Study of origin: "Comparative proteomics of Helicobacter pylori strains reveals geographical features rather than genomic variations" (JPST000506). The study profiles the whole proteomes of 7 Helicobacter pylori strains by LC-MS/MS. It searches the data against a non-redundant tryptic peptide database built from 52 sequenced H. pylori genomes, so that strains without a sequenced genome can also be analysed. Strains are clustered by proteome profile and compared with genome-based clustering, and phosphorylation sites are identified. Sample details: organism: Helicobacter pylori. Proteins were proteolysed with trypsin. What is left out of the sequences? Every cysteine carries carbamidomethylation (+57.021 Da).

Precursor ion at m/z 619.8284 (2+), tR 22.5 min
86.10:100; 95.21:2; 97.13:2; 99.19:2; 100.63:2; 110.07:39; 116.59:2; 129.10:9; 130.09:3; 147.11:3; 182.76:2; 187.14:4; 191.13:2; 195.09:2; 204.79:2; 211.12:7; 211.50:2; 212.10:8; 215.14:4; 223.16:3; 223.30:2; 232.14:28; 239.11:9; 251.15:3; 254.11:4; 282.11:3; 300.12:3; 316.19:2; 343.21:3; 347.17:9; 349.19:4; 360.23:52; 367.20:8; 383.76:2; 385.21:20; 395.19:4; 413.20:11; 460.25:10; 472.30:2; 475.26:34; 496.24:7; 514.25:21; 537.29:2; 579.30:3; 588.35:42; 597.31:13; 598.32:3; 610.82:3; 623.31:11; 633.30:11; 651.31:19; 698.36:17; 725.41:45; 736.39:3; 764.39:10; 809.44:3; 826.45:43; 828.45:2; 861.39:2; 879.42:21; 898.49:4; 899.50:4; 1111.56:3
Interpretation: [Gln->pyro-Glu]-QSTITHIDGRK
Match confidence: secure, 99%
Mods: cyclisation to pyroglutamate on the N-terminus | Calculated monoisotopic mass: 1237.6415 Da | Precursor error: +0.6 ppm | Share of listed intensity explained: 78% | From protein: Large ribosomal subunit protein uL18 (rplR, P56043) | Residues: 53-63 | Protein's organism: Helicobacter pylori | Measured neutral mass: 1237.642 Da | Order not fixed by the main ion series: Q1-T3, G9-R10
What each peak is:
m/z 86.10: L/I immonium
m/z 110.07: H immonium
m/z 129.10: y1-H2O+
m/z 130.09: y1-NH3+
m/z 147.11: y1+
m/z 187.14: internal TI-CO
m/z 211.12: internal TH-CO
m/z 215.14: internal TI
m/z 223.16: internal HI-CO
m/z 239.11: internal TH
m/z 251.15: internal HI
m/z 282.11: b3-H2O+
m/z 300.12: b3+
m/z 316.19: internal TIT
m/z 343.21: y3-NH3+
m/z 360.23: y3+
m/z 385.21: a4+
m/z 395.19: b4-H2O+
m/z 413.20: b4+
m/z 475.26: y4+
m/z 496.24: b5-H2O+
m/z 514.25: b5+
m/z 588.35: y5+
m/z 610.82: p-H2O++
m/z 623.31: a6+
m/z 633.30: b6-H2O+
m/z 651.31: b6+
m/z 725.41: y6+
m/z 736.39: a7+
m/z 764.39: b7+
m/z 826.45: y7+
m/z 879.42: b8+